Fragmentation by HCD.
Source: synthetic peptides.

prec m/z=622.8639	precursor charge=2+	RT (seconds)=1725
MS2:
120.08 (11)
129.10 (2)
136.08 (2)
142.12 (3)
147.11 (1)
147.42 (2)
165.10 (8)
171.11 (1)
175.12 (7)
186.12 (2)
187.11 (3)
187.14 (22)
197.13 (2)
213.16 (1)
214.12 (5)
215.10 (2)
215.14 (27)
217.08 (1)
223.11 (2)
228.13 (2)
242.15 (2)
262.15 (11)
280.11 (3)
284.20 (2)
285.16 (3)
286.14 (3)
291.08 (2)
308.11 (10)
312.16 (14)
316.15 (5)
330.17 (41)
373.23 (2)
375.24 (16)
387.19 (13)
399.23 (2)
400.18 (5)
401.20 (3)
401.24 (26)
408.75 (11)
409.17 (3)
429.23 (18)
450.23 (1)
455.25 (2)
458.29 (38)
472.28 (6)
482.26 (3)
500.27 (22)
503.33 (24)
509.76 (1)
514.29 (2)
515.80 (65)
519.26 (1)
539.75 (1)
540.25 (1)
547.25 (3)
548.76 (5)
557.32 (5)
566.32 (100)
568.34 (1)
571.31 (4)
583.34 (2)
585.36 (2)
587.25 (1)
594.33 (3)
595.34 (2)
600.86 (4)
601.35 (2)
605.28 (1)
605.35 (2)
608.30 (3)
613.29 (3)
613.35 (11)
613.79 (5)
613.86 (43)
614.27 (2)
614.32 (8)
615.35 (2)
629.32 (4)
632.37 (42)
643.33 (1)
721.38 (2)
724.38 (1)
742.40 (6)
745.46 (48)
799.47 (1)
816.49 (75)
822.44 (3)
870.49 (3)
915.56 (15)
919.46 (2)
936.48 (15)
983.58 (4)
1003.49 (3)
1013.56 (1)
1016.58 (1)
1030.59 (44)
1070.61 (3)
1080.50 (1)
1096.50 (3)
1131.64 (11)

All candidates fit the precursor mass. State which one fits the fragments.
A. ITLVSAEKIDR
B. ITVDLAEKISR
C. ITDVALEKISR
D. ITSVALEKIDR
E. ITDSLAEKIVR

C = ITDVALEKISR. Match counts for b and y ions: 8 for A, 18 for B, 24 for C, 10 for D and 10 for E.

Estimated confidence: confident, 99%
Fragment annotation:
| m/z | ion |
|---|---|
| 171.11 | VA internal |
| 175.12 | y1 |
| 187.11 | DV-CO internal |
| 187.14 | a2 |
| 197.13 | b2-H2O |
| 215.10 | DV internal |
| 215.14 | b2 |
| 217.08 | TD internal |
| 262.15 | y2 |
| 284.20 | VAL internal |
| 286.14 | DVA internal |
| 312.16 | b3-H2O |
| 316.15 | TDV internal |
| 330.17 | b3 |
| 373.23 | y6++ |
| 375.24 | y3 |
| 387.19 | TDVA internal |
| 399.23 | DVAL internal |
| 401.24 | a4 |
| 408.75 | y7++ |
| 429.23 | b4 |
| 458.29 | y8++ |
| 472.28 | a5 |
| 482.26 | b5-H2O |
| 500.27 | b5 |
| 503.33 | y4 |
| 515.80 | y9++ |
| 557.32 | y10-H2O++ |
| 566.32 | y10++ |
| 585.36 | a6 |
| 595.34 | b6-H2O |
| 613.35 | b6 |
| 613.86 | parent-H2O++ |
| 615.35 | y5-NH3 |
| 632.37 | y5 |
| 724.38 | b7-H2O |
| 742.40 | b7 |
| 745.46 | y6 |
| 799.47 | y7-NH3 |
| 816.49 | y7 |
| 870.49 | b8 |
| 915.56 | y8 |
| 983.58 | b9 |
| 1013.56 | y9-NH3 |
| 1030.59 | y9 |
| 1070.61 | b10 |
| 1131.64 | y10 |